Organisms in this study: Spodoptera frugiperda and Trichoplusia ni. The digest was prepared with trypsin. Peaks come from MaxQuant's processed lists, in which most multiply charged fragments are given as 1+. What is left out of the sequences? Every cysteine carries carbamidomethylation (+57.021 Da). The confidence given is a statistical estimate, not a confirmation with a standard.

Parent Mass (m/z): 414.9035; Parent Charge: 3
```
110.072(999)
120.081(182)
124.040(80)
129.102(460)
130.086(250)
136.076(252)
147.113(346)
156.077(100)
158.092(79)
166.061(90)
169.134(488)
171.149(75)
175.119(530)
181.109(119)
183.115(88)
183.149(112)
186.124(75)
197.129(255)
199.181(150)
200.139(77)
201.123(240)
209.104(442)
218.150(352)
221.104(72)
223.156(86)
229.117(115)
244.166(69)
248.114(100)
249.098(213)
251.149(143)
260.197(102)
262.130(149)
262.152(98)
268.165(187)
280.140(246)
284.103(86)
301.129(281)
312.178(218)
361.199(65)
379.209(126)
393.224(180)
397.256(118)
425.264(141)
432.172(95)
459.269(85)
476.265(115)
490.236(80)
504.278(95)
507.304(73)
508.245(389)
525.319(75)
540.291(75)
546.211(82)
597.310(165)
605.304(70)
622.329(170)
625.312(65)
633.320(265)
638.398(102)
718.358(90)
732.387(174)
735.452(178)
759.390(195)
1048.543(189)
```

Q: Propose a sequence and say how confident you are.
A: HAAIDPLQHIK, 0.99

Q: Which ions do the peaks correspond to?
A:
immonium H	110.072
y1-H2O	129.102
b2	209.104
y1	147.113
y1-NH3	130.086
b3	280.140
b4	393.224
y6	735.452
b3-H2O	262.130
internal LQH	379.209
a2	181.109
y3	397.256
internal PLQH	476.265
y2	260.197
y5	638.398
b5-H2O	490.236
b10-NH3++	540.291
y4	525.319
y4-H2O	507.304
b6	605.304

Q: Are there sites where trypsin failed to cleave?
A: Missed cleavages: none.

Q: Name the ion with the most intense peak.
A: m/z 110.072 represents immonium H, namely the immonium ion of histidine.

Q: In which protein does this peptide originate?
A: Protein sickie isoform X1 (LOC118262397, A0A9R0DU18, Spodoptera frugiperda), residues 2639 to 2649 (not unique: other genes encoding it, 1).

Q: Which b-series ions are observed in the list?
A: b2, b3, b4 and b6.